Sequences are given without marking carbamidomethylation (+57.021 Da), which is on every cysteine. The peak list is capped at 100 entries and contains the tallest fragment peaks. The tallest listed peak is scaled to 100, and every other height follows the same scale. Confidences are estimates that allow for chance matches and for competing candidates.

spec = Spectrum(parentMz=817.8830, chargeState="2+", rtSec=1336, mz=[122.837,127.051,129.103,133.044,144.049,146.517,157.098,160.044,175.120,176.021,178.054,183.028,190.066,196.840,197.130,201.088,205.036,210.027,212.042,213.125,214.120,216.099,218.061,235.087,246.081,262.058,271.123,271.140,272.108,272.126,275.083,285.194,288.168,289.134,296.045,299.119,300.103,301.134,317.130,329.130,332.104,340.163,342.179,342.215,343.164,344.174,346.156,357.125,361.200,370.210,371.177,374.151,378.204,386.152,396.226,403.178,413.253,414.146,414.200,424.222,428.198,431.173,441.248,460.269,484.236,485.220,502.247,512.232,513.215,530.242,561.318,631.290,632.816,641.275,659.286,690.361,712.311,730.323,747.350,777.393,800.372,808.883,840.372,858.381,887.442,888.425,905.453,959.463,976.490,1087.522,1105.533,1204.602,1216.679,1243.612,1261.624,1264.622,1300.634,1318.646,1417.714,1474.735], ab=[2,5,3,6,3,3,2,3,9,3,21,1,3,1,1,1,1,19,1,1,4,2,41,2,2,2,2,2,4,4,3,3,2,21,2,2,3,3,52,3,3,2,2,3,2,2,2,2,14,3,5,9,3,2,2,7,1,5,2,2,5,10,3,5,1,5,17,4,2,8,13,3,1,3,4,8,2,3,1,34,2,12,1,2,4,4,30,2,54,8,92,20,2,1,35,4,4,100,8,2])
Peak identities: y1 +R at 175.12; y2 +W at 361.20; y3 +V at 460.27; y4 +T at 561.32; y5 +E at 690.36; y6 +S at 777.39; y7 +Q at 905.45; y8 +A at 976.49; y9 +E at 1105.53; y10 +V at 1204.60; y11 +G at 1261.62; y12 +G at 1318.65; y13 +V at 1417.71; y14 +G at 1474.74; b2 +CG at 218.06; b3 +V at 317.13; b4 +G at 374.15; b5 +G at 431.17; b6 +V at 530.24; b7 +E at 659.29; b8 +A at 730.32; b9 +Q at 858.38; y2-NH3 at 344.17; y7-H2O at 887.44; y7-NH3 at 888.43; y8-NH3 at 959.46; y9-H2O at 1087.52; y11-H2O at 1243.61; y12-H2O at 1300.63; b3-H2O at 299.12; b6-H2O at 512.23; b7-H2O at 641.28; b8-H2O at 712.31; b9-H2O at 840.37; a1 at 133.04; a2 at 190.07; a3 at 289.13; a4 at 346.16; a5 at 403.18; a6 at 502.25; a7 at 631.29; prec-H2O²⁺ at 808.88; int GV-CO at 129.10; int GV at 157.10; int EA at 201.09; int GVG at 214.12; int QS at 216.10; int GVGG at 271.14; int GGVE at 343.16
Leading candidate: CGVGGVEAQSETVWR
Certainty: confident, 99%
Modified residues: only the fixed ones; Error: -0.2 ppm; Bond coverage: 14 of 14; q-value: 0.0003; From protein: Elongation factor G (fusA, Q1Q141); Location: 103-117; Organism: Kuenenia stuttgartiensis; Measured neutral mass: 1633.751 Da

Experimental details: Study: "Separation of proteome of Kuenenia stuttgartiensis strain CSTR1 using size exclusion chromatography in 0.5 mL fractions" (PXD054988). The sample analysed here came from Candidatus Kuenenia stuttgartensis. The sample: run type: fraction series; strain: CSTR1; material: cell extract; extract: size exclusion fraction F17 (0.5 mL); fraction: F17. Protein cleavage by trypsin. Recorded with HCD fragmentation (instrument: Orbitrap Fusion).